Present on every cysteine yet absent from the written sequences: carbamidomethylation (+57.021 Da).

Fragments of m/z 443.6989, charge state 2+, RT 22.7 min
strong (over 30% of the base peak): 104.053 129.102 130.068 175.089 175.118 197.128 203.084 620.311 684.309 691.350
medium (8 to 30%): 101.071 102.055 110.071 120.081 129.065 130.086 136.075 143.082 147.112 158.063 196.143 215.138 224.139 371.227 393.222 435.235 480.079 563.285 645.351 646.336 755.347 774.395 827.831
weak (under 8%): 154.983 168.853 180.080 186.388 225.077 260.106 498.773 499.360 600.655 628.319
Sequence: MAGSM[Oxidation]AFR - 0.98
PTMs: oxidation on M5
Mass error: -0.5 ppm
Backbone bonds with an ion: 5 of 7
Measured neutral mass: 885.383 Da
Peak annotations: a2 = 175.089; M immonium = 104.053; y6-CH4SO = 620.311; y7-CH4SO = 691.350; b2 = 203.084; y1 = 175.118; y6 = 684.309; y3 = 393.222; F immonium = 120.081; y7 = 755.347; b3 = 260.106

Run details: Cleaved with trypsin. Spectra from Q Exactive, fragmentation method HCD.